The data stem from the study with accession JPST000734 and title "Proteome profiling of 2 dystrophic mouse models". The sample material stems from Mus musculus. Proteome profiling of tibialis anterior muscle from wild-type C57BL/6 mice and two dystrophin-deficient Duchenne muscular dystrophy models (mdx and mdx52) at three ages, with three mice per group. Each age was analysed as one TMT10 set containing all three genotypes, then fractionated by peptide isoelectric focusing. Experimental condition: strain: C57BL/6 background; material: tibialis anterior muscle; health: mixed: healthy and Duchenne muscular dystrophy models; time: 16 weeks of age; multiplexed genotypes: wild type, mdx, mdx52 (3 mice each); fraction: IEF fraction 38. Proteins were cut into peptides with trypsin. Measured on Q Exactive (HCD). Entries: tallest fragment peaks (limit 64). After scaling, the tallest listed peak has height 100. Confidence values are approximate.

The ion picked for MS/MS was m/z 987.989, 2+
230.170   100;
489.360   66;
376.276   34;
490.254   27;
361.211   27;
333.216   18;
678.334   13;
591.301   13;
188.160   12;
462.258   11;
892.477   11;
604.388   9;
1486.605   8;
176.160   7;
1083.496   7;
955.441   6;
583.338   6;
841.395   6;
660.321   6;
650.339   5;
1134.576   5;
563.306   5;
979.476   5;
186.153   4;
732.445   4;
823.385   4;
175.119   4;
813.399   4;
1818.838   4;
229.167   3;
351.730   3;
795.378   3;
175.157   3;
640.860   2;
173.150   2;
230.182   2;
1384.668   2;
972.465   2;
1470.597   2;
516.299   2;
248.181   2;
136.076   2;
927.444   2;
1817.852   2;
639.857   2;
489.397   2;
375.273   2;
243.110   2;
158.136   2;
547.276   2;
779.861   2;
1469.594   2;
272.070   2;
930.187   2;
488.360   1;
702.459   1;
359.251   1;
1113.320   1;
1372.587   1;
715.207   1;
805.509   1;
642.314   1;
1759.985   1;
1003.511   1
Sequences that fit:
- (tmt)-METSYNQC(cam)QDLK(tmt) - 99%
Modified residues: a TMT 6/10/11-plex tag on the N-terminus, carbamidomethylation on C8 and a TMT 6/10/11-plex tag on K12
Chemical formula: C77[13C]8H137N19[15N]2O28S2
Calculated monoisotopic mass: 1973.9592 Da
Backbone bonds with an ion: 11 of 11
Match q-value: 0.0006
Source protein: CAP-Gly domain-containing linker protein 1 (Clip1, Q922J3)
Observed mass: 1973.963 Da
Identified fragments: 230.170 [tag ion], 489.360 [y2], 376.276 [y1], 490.254 [b2], 361.211 [b1], 333.216 [a1], 678.334 [b4], 591.301 [b3], 462.258 [a2], 892.477 [y5], 604.388 [y3], 1486.605 [b10], 1083.496 [b7], 955.441 [b6], 841.395 [b5], 660.321 [b4-H2O], 650.339 [a4], 1134.576 [y7], 563.306 [a3], 979.476 [p-NH3++], 732.445 [y4], 823.385 [b5-H2O], 813.399 [a5], 1384.668 [y9], 1470.597 [b10-NH3 13C], 136.076 [Imm-Y], 927.444 [a6], 243.110 [int. NQ], 1469.594 [b10-NH3], 359.251 [y1-NH3], 1003.511 [y6-NH3]